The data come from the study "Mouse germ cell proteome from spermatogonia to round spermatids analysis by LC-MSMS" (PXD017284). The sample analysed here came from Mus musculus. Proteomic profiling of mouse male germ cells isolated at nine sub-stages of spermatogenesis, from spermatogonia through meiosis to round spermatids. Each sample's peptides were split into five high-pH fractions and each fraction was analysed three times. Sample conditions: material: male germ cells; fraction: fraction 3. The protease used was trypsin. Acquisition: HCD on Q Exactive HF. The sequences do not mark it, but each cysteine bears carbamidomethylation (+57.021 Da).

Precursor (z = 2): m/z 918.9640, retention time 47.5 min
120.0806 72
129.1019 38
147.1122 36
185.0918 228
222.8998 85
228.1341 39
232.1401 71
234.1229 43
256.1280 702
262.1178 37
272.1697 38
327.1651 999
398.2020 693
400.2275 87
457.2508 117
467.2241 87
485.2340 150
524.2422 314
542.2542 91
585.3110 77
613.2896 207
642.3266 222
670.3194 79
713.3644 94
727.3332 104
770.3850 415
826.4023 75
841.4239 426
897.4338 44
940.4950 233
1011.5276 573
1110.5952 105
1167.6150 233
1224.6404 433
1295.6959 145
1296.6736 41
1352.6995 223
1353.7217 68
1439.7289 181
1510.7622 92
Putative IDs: {"[Acetyl]-AAAAASGAGGVAVAGAGGAGPAGR": "firm, 99%"}
Elemental formula: C75H125N27O27; Intensity explained: 92%; Backbone bonds with an ion: 19 of 23; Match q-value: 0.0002; Protein: Serine/threonine-protein kinase SIK3 (Sik3, Q6P4S6); Protein's organism: Mus musculus; Order not shown by the fragments: A1-A2, G18-A19, P21-A22, G23-R24
What each peak is: 232.1401 y2, 400.2275 y4, 457.2508 y5, 585.3110 y7, 642.3266 y8, 713.3644 y9, 770.3850 y10, 841.4239 y11, 940.4950 y12, 1011.5276 y13, 1110.5952 y14, 1167.6150 y15, 1224.6404 y16, 1352.6995 y18, 1439.7289 y19, 1510.7622 y20, 185.0918 b2, 256.1280 b3, 327.1651 b4, 398.2020 b5, 485.2340 b6, 542.2542 b7, 613.2896 b8, 670.3194 b9, 727.3332 b10, 826.4023 b11, 897.4338 b12, 467.2241 b6-H2O, 524.2422 b7-H2O, 228.1341 a3